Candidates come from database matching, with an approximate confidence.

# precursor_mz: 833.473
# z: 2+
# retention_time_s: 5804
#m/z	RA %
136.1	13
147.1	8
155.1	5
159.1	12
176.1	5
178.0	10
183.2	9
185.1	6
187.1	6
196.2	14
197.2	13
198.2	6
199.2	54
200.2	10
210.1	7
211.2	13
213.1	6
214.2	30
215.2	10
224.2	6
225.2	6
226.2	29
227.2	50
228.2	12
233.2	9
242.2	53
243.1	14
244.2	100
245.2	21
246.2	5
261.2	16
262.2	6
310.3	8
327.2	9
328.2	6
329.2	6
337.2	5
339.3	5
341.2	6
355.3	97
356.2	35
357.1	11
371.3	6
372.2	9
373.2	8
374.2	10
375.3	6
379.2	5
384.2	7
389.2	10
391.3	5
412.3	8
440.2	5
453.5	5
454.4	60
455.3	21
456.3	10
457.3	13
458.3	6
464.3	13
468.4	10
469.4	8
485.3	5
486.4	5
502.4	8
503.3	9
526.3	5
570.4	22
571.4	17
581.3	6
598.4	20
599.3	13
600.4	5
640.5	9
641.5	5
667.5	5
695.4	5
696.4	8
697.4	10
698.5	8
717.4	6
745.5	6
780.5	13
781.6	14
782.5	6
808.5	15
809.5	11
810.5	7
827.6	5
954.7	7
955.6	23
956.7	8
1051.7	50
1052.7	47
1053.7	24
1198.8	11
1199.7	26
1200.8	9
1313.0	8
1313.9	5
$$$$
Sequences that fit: {"LLQIFPGAEGWPLPK": "very high"}
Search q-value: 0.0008; Order not shown by the fragments: P6-E9, P12-L13
Labelled peaks: 147.1 y1, 159.1 imm W, 199.2 a2, 226.2 y2-H2O, 227.2 b2, 244.2 y2, 327.2 a3, 337.2 b3-H2O, 339.3 y3-H2O, 355.3 b3, 454.4 y4, 455.3 y4 13C, 468.4 b4, 526.3 y10²⁺, 598.4 b5-NH3, 640.5 y5, 695.4 b6-NH3, 697.4 y6, 808.5 y7-H2O, 1051.7 y10, 1198.8 y11

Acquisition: Digestion of the proteins employed trypsin. The spectra were recorded with HCD fragmentation. The fragment scans are low resolution (about ±0.5 m/z).